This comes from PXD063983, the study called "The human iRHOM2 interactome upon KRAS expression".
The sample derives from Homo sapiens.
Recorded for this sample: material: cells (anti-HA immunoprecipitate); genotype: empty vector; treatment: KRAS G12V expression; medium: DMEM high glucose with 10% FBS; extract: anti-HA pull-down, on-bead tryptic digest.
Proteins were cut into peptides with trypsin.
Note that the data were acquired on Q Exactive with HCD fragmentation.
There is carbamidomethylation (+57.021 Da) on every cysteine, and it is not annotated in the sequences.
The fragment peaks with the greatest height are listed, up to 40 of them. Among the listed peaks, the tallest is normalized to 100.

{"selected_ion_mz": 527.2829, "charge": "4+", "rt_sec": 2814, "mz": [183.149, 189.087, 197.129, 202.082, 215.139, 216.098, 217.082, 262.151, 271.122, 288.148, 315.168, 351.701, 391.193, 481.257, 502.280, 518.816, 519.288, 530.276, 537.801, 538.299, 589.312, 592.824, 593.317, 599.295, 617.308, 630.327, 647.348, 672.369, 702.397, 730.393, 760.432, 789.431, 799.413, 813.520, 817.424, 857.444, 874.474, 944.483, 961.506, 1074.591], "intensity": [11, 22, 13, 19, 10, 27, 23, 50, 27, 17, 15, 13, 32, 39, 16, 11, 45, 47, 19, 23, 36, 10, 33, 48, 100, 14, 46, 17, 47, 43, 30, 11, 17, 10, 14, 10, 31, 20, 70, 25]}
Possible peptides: {"MRIESLSSQLSNLQKESR": "99%"}
Mods: none
Theoretical neutral mass: 2105.0899 Da
Error: +6.0 ppm
Intensity explained: 92%
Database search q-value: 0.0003
Precursor neutral mass: 2105.102 Da
Order not shown by the fragments: M1-R2, I3-E4, S8-Q9, S17-R18
Peak annotations: int. ES-CO = 189.087 | int. SN = 202.082 | int. SQ = 216.098 | int. ES = 217.082 | y2 = 262.151 | b2-NH3 = 271.122 | b2 = 288.148 | int. LSN = 315.168 | y3 = 391.193 | y8++ = 481.257 | a4 = 502.280 | y4 = 519.288 | b4 = 530.276 | y9++ = 537.801 | y9++ isotope = 538.299 | a5 = 589.312 | y10-H2O++ = 592.824 | y10-NH3++ = 593.317 | b5-H2O = 599.295 | b5 = 617.308 | y5-NH3 = 630.327 | y5 = 647.348 | a6 = 702.397 | b6 = 730.393 | y6 = 760.432 | a7 = 789.431 | b7-H2O = 799.413 | b7 = 817.424 | y7-NH3 = 857.444 | y7 = 874.474 | y8-NH3 = 944.483 | y8 = 961.506 | y9 = 1074.591